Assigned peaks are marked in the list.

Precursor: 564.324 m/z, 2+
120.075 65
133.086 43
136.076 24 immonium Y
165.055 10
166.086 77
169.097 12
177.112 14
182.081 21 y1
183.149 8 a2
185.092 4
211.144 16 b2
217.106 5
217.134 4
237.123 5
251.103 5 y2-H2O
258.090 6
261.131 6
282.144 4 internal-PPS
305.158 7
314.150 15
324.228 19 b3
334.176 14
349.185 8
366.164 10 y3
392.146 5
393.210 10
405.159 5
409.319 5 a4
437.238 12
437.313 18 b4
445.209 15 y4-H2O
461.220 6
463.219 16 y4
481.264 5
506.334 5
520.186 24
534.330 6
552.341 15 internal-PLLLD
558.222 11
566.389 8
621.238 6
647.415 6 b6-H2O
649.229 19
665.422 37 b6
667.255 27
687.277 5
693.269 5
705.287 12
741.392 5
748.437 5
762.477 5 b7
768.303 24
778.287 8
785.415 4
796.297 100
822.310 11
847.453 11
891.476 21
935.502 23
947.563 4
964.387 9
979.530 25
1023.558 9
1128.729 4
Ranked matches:
- LPLLLDPPSY [firm]
Matched intensity: 24%
Bond coverage: 6 of 9
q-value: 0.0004
Protein's organism: Homo sapiens
Observed mass: 1126.633 Da
Order not fixed by the main ion series: L1-P2, L5-D6, P8-S9

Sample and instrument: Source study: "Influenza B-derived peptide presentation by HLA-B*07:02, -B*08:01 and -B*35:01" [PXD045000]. Taxon: Homo sapiens. Experimental condition: strain: C1R.B*35:01; material: B-lymphoblastoid cells; genotype: transfected with HLA-B*35:01; treatment: uninfected; extract: HLA class I peptides immunopurified with W6/32 antibody; fraction: pool 6. These are peptides measured without any protease digest. The data come from Q Exactive.